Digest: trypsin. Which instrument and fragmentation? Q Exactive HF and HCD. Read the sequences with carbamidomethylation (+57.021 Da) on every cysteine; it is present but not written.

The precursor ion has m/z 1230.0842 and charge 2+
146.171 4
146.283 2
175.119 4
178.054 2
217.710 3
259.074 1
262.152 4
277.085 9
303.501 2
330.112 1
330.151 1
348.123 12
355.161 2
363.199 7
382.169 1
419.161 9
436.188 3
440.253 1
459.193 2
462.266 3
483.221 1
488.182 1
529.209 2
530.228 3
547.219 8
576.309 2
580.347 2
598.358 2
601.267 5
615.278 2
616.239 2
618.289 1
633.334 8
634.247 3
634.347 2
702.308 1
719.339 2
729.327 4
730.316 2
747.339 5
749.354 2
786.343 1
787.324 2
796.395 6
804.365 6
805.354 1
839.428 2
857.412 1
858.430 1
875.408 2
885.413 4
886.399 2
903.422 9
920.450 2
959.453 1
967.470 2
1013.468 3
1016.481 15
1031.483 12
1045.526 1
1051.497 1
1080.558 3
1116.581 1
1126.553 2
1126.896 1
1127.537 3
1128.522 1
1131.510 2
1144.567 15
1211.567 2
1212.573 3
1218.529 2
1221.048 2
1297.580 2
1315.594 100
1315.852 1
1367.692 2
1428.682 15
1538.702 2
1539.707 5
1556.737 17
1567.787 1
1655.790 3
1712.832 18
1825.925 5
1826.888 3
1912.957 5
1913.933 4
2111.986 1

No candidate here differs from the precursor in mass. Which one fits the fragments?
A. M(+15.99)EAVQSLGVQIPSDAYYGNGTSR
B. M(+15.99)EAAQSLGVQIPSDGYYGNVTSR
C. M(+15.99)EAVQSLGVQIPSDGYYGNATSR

B, sequence M(+15.99)EAAQSLGVQIPSDGYYGNVTSR. Looking at matched b and y ions, we get 5 for A, 28 for B and 5 for C.

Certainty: 0.99
Marked peaks: 175.119 [y1], 262.152 [y2], 363.199 [y3], 462.266 [y4], 576.309 [y5], 633.334 [y6], 796.395 [y7], 959.453 [y8], 1016.481 [y9], 1131.510 [y10], 1218.529 [y11], 1315.594 [y12], 1428.682 [y13], 1556.737 [y14], 1655.790 [y15], 1712.832 [y16], 1825.925 [y17], 1912.957 [y18], 277.085 [b2], 348.123 [b3], 419.161 [b4], 547.219 [b5], 634.247 [b6], 747.339 [b7], 804.365 [b8], 903.422 [b9], 1031.483 [b10], 1144.567 [b11], 601.267 [y11-NH3++], 1297.580 [y12-H2O], 1539.707 [y14-NH3], 259.074 [b2-H2O], 330.112 [b3-H2O], 355.161 [b4-CH4SO], 483.221 [b5-CH4SO], 529.209 [b5-H2O], 616.239 [b6-H2O], 729.327 [b7-H2O], 730.316 [b7-NH3], 786.343 [b8-H2O], 787.324 [b8-NH3], 839.428 [b9-CH4SO], 885.413 [b9-H2O], 886.399 [b9-NH3], 1013.468 [b10-H2O], 1126.553 [b11-H2O], 1127.537 [b11-NH3], 719.339 [a7], 1116.581 [a11]